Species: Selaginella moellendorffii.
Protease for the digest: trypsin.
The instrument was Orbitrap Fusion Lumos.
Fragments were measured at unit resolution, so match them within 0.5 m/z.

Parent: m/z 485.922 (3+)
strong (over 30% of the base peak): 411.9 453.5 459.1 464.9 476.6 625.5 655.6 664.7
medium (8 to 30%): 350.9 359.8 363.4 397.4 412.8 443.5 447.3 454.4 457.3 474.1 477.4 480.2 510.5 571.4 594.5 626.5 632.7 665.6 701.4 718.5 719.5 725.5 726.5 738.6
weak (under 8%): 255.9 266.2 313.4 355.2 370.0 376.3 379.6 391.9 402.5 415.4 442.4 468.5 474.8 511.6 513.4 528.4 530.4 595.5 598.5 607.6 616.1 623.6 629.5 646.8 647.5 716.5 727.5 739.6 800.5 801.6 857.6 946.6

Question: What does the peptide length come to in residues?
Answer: 12 residues long.

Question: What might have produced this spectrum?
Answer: KPESEM[+15.9949]IDLIHK
Conf.: 0.99

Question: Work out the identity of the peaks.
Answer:
255.9 y4++
350.9 b6-H2O++
359.8 b6++
370.0 y6++
397.4 y3
442.4 b4
443.5 y7++
464.9 b8-H2O++
474.1 b8++
480.2 parent-H2O+++
510.5 y4
511.6 y4 M+1
530.4 b9++
571.4 b5
616.1 y10++
625.5 y5
626.5 y5 M+1
655.6 b11++
664.7 y11++
701.4 b6-NH3
718.5 b6
719.5 b6 M+1
738.6 y6
739.6 y6 M+1
946.6 b8

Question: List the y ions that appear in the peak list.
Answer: y3, y4, y5, y6, y7, y10 and y11.

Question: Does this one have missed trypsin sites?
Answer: Missed sites: 0.

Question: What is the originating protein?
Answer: NADP-dependent oxidoreductase domain-containing protein (SELMODRAFT_272338, D8TDU3), residues 33 to 44; the same sequence is also encoded elsewhere (other genes: 1).

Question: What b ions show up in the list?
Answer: b4, b5, b6, b8, b9 and b11.